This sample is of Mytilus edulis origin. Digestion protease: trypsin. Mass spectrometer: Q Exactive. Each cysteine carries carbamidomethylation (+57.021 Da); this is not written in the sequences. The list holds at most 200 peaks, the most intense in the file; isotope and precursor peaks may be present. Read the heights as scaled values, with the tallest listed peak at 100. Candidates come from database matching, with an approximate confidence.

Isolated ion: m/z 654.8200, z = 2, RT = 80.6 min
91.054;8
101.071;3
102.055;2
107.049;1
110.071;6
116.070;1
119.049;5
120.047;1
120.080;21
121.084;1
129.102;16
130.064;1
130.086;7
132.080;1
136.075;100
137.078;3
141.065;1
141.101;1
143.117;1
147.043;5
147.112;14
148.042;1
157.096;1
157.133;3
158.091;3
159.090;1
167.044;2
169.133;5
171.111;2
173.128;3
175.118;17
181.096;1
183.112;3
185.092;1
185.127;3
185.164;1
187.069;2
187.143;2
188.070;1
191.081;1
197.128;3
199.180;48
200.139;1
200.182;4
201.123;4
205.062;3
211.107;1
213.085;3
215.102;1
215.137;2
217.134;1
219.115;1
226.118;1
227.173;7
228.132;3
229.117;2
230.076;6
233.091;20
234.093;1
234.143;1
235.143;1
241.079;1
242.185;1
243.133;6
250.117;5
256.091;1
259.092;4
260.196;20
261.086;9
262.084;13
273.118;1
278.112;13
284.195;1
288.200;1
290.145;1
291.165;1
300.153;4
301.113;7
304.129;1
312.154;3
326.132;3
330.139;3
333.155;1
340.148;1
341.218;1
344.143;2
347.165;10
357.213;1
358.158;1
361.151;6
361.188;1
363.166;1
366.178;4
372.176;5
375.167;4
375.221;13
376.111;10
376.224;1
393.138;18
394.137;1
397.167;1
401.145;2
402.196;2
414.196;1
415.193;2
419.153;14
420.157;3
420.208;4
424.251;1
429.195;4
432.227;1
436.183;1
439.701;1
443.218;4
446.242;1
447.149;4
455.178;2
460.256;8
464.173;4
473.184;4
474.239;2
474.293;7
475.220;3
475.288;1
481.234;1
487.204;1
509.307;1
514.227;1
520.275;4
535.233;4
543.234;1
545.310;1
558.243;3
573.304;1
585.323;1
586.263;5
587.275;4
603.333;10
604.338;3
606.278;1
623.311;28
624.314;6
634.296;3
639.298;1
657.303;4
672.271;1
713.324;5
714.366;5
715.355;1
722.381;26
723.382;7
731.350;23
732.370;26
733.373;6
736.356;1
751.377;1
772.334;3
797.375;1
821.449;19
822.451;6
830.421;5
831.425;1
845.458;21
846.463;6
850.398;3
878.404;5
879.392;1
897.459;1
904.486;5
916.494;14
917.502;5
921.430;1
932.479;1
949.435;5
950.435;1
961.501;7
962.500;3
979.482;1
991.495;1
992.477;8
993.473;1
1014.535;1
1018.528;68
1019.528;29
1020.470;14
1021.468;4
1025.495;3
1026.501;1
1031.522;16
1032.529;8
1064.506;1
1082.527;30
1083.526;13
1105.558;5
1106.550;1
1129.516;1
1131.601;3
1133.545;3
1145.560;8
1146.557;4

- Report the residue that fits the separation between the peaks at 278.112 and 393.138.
  The match is aspartate (D): gap 115.026, residue mass 115.027.

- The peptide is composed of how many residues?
  Its length is 11 residues.

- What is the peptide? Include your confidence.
  1. YNDALEEVDLK	confident

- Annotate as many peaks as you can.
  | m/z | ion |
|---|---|
| 147.112 | y1 |
| 260.196 | y2 |
| 375.221 | y3 |
| 474.293 | y4 |
| 603.333 | y5 |
| 732.370 | y6 |
| 845.458 | y7 |
| 916.494 | y8 |
| 1031.522 | y9 |
| 1145.560 | y10 |
| 278.112 | b2 |
| 393.138 | b3 |
| 464.173 | b4 |
| 129.102 | y1-H2O |
| 130.086 | y1-NH3 |
| 242.185 | y2-H2O |
| 357.213 | y3-H2O |
| 585.323 | y5-H2O |
| 714.366 | y6-H2O |
| 715.355 | y6-NH3 |
| 261.086 | b2-NH3 |
| 376.111 | b3-NH3 |
| 447.149 | b4-NH3 |
| 250.117 | a2 |
| 436.183 | a4 |
| 300.153 | internal DAL |
| 301.113 | internal NDA |
| 326.132 | internal EVD-H2O |
| 340.148 | internal EEV-H2O |
| 344.143 | internal EVD |
| 358.158 | internal EEV |
| 372.176 | internal LEE |
| 414.196 | internal NDAL |
| 429.195 | internal DALE |
| 473.184 | internal EEVD |
| 102.055 | imm(E) |
| 136.075 | imm(Y) |
| 137.078 | imm(Y)+i |
| 376.224 | y3+i |
| 604.338 | y5+i |
| 733.373 | y6+i |
| 846.463 | y7+i |
| 917.502 | y8+i |
| 1032.529 | y9+i |
| 1146.557 | y10+i |